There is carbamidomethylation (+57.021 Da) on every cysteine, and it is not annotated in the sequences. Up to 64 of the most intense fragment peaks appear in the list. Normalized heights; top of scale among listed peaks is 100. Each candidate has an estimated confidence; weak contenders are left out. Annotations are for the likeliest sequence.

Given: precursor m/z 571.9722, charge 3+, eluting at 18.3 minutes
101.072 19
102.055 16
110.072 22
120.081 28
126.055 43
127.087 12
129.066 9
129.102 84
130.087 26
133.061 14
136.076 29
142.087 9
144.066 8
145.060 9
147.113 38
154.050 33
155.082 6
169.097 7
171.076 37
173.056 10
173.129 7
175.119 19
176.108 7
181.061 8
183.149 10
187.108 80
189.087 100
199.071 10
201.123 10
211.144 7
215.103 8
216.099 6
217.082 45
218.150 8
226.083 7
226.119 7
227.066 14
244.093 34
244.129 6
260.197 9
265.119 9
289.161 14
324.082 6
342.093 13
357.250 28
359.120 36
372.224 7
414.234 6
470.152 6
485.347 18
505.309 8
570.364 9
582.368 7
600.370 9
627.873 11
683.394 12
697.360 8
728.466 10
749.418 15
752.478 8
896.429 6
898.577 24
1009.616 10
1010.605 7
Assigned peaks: 147.113: y1 +K | 260.197: y2 +L | 357.250: y3 +P | 485.347: y4 +K | 600.370: y5 +D | 728.466: y6 +K | 898.577: y8 +GL | 570.364: y10++ +LQ | 627.873: y11++ +D | 749.418: y13++ +DQ | 217.082: b2 +SE | 129.102: y1-H2O | 130.087: y1-NH3 | 505.309: y9-NH3++ | 683.394: y12-NH3++ | 199.071: b2-H2O | 189.087: a2 | 359.120: int(DQD) | 372.224: int(KDK) | 414.234: int(GLKD) | 101.072: imm Q | 102.055: imm E
Peptide candidates:
1. SEDQDLQGLKDKPLK (99%)
Calculated monoisotopic mass: 1712.8945 Da | Error: +0.2 ppm | Matched intensity: 47% | Backbone bonds with an ion: 10 of 14 | Protein: Methyl-CpG-binding protein 2 (MECP2, P51608) | Residues: 13-27 | Taxon: Homo sapiens | Observed mass: 1712.895 Da | Order not fixed by the main ion series: S1-E2, D3-Q4, L6-Q7, G8-L9

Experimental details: The specimen is from Homo sapiens. Experimental condition: material: peripheral blood mononuclear cells; treatment: inflammatory stimulation; extract: nuclear proteins; method: Q Exactive LC-MS/MS. The digest was prepared with trypsin. Fragmentation by HCD.